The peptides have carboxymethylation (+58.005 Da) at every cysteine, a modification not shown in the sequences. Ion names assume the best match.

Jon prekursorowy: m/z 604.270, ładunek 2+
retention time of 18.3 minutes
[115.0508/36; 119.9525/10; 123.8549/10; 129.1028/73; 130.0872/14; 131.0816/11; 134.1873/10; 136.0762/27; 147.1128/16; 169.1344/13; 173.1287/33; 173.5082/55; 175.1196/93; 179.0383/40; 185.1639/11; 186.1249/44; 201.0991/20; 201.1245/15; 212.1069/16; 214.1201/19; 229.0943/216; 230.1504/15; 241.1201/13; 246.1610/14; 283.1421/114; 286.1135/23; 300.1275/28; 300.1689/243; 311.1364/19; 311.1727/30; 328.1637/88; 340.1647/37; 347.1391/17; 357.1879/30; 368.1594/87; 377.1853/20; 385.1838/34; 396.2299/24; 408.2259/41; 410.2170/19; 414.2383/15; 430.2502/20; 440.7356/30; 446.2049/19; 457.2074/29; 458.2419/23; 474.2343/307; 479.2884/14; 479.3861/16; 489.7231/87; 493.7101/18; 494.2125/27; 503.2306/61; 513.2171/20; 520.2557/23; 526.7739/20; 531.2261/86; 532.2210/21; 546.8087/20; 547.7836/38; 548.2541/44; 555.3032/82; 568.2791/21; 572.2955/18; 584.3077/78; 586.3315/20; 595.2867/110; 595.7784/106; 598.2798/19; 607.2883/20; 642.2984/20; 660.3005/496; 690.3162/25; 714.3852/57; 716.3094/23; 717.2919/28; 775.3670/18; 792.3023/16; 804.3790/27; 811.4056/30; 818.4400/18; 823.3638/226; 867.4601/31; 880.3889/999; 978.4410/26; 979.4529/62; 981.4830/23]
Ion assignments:
b2	115.0508
imm(Y)	136.0762
y1	175.1196
internal NV-CO	186.1249
a3	201.0991
internal NV	214.1201
b3	229.0943
a4	300.1689
b4-NH3	311.1364
b4	328.1637
a5	357.1879
b5-NH3	368.1594
y3	377.1853
b5	385.1838
y4-NH3	457.2074
y4	474.2343
a6	520.2557
b6-NH3	531.2261
b6	548.2541
y6	660.3005
b8-H2O	716.3094
b8-NH3	717.2919
y7	823.3638
y8	880.3889
y9	979.4529
Assignment: GGNVGYGEPSDR - 0.99
Modified residues: none; Elemental formula: C49H74N16O20; Calculated monoisotopic mass: 1206.5265 Da; Cleavages seen: 8 of 11; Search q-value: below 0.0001

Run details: The sample analysed here came from Sus scrofa. The sample: material: vocal fold; treatment: native (not decellularized). Peptides were generated by digestion with trypsin. Spectrometer: Orbitrap Fusion.